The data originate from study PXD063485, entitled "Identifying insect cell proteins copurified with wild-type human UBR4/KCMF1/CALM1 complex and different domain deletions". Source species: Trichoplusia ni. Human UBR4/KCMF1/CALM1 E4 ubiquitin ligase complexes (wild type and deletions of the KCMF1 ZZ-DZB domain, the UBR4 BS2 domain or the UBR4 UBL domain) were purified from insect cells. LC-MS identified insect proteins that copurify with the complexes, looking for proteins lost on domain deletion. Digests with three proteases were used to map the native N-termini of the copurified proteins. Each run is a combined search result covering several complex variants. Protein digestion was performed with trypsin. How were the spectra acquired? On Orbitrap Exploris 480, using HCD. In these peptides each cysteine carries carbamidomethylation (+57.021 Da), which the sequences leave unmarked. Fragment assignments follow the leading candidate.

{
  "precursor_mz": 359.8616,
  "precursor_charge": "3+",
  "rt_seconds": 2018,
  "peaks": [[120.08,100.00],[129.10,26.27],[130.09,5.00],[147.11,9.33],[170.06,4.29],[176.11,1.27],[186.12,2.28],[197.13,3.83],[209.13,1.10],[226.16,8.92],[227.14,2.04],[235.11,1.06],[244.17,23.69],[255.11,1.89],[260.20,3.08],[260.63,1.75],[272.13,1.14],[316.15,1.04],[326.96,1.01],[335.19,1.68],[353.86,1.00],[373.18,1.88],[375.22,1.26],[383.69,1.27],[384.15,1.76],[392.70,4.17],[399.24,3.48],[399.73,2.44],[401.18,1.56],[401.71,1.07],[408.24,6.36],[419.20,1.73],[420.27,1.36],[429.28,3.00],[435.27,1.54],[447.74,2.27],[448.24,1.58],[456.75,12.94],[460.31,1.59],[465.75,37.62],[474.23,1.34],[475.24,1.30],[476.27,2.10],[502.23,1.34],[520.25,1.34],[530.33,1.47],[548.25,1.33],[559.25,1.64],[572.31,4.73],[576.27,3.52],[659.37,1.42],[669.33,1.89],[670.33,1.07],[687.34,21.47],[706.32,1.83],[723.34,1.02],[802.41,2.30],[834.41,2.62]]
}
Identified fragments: 147.11 [y1], 244.17 [y2], 429.28 [y4], 530.33 [y5], 659.37 [y6], 408.24 [y7²⁺], 465.75 [y8²⁺], 419.20 [b3], 548.25 [b4], 706.32 [b6], 834.41 [b7], 129.10 [y1-H2O], 130.09 [y1-NH3], 226.16 [y2-H2O], 227.14 [y2-NH3], 399.24 [y7-H2O²⁺], 399.73 [y7-NH3²⁺], 456.75 [y8-H2O²⁺], 316.15 [b5-H2O²⁺], 235.11 [a2], 520.25 [a4], 353.86 [precursor-H2O³⁺], 186.12 [int. GK], 272.13 [int. DR], 401.18 [int. DRE], 502.23 [int. DRET], 120.08 [immonium F]
Possible sequences:
  FDRETGKPK (confidence 99%)
Modified residues: none
Calculated monoisotopic mass: 1076.5615 Da
Error: +1.4 ppm
Matched intensity: 76%
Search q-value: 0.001
Protein match: Cleavage stimulation factor subunit 2 isoform X1 (LOC113505766, A0A7E5WU60)
Species: Trichoplusia ni